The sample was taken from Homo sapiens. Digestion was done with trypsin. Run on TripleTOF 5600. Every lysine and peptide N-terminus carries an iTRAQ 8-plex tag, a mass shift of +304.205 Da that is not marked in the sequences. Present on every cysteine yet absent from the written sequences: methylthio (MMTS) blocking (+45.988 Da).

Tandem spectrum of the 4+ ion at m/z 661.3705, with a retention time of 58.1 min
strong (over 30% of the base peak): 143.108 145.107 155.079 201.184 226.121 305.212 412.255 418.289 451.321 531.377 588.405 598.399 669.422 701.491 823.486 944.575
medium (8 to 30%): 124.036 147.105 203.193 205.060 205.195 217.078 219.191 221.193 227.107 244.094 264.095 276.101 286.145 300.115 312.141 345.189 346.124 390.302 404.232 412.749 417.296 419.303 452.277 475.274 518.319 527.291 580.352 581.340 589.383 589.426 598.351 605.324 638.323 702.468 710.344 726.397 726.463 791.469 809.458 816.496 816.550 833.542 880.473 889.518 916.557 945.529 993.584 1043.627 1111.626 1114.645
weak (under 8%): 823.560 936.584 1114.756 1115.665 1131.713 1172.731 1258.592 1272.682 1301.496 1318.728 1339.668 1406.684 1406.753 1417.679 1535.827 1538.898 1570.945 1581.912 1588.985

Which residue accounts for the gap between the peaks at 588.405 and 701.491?
For a gap of 113.086, the match is leucine or isoleucine (L/I), with residue mass 113.084.

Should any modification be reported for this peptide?
Yes, the peptide is modified: oxidation on M10.

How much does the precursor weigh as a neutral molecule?
Neutral mass: 2641.453 Da; formula: (m/z − 1.00728) × 4.

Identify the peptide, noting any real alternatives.
1. IIGLDQVAGM[+15.9949]SETALPGAFK (confidence 99%)

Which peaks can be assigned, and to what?
823.486 -> y5, 418.289 -> b1, 451.321 -> y1, 531.377 -> b2, 944.575 -> b6, 588.405 -> b3, 412.255 -> y5(2+), 701.491 -> b4, 305.212 -> whole tag, 226.121 -> int PGA, 669.422 -> y3, 1043.627 -> b7, 390.302 -> a1, 276.101 -> int AGM[+15.9949], 936.584 -> y6, 1318.728 -> b10

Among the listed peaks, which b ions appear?
b1, b2, b3, b4, b6, b7 and b10.

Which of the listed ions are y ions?
y1, y3, y5 and y6.

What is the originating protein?
Myosin-9 (MYH9, P35579), residues 618 to 637.